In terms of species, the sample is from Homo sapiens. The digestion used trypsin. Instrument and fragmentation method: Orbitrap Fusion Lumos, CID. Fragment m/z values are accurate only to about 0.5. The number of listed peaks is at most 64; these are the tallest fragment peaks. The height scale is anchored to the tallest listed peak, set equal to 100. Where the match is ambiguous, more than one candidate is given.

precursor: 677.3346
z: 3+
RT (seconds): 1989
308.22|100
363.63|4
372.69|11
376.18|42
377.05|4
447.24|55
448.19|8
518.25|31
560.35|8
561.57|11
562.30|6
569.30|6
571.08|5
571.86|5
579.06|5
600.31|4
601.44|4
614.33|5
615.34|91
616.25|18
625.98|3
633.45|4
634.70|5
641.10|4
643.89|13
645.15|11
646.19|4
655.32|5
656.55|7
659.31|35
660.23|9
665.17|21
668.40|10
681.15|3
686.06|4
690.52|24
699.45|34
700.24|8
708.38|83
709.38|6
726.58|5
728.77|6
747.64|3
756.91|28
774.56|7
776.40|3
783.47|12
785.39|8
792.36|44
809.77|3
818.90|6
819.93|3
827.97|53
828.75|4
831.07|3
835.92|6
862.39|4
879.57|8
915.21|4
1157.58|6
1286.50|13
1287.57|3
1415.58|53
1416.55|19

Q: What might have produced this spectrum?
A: SNASTLESHETEEPAAK(+229.16) (prob. 99%)

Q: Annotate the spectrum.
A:
* 308.22 = y4(2+)
* 372.69 = y5(2+)
* 376.18 = y1
* 377.05 = y1+i
* 447.24 = y2
* 448.19 = y2+i
* 518.25 = y3
* 615.34 = y4
* 616.25 = y4+i
* 634.70 = b12-H2O(2+)
* 643.89 = b12(2+)
* 655.32 = y10-H2O(2+)
* 699.45 = b13-H2O(2+)
* 708.38 = b13(2+)
* 728.77 = y11(2+)
* 756.91 = b14(2+)
* 776.40 = y12-H2O(2+)
* 783.47 = b15-H2O(2+)
* 785.39 = y12(2+)
* 792.36 = b15(2+)
* 818.90 = b16-H2O(2+)
* 827.97 = b16(2+)
* 835.92 = y13(2+)
* 879.57 = y14(2+)
* 1157.58 = b11
* 1286.50 = b12
* 1287.57 = b12+i
* 1415.58 = b13
* 1416.55 = b13+i

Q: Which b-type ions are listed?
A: b11, b12, b13, b14, b15 and b16.